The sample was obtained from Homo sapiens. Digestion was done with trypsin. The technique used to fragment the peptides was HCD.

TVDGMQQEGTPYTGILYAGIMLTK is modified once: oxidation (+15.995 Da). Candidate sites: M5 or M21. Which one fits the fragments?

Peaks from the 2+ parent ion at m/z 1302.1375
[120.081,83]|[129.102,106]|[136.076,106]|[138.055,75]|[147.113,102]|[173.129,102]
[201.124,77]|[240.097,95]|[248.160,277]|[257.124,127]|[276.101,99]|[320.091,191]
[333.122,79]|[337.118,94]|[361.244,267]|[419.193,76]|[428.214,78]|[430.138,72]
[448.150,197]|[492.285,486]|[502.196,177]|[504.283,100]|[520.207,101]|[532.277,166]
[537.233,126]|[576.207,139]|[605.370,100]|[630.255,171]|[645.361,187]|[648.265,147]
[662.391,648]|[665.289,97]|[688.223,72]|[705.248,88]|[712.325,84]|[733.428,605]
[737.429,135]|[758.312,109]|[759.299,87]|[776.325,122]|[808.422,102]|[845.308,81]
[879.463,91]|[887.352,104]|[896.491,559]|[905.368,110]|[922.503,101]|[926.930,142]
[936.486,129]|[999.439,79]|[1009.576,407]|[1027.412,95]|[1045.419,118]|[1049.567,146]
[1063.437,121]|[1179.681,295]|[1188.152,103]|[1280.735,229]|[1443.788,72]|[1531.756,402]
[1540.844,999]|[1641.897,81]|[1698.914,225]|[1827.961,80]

The site turns out to be M5: TVDGM[Oxidation]QQEGTPYTGILYAGIMLTK. For y6 at 662.391, y7 at 733.428 and y14 at 1540.844, M5 gives a match and placement on M21 gives none.

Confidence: 99%
Annotation: 129.102 y1-H2O, 136.076 Y immonium, 147.113 y1, 173.129 a2, 201.124 b2, 248.160 y2, 257.124 QQ internal, 276.101 M[Oxidation]Q internal, 320.091 DGM[Oxidation] internal, 333.122 GM[Oxidation]Q internal, 361.244 y3, 419.193 GTPY internal, 448.150 DGM[Oxidation]Q internal, 492.285 y4, 502.196 b5-H2O, 520.207 b5, 532.277 PYTGI internal, 605.370 y5, 630.255 b6-H2O, 645.361 y6-NH3, 648.265 b6, 662.391 y6, 712.325 b7-CH4SO, 733.428 y7, 758.312 b7-H2O, 759.299 b7-NH3, 776.325 b7, 879.463 y8-NH3, 887.352 b8-H2O, 896.491 y8, 905.368 b8, 999.439 b10-CH4SO, 1009.576 y9, 1045.419 b10-H2O, 1063.437 b10, 1179.681 y11, 1280.735 y12, 1443.788 y13, 1540.844 y14, 1641.897 y15, 1698.914 y16, 1827.961 y17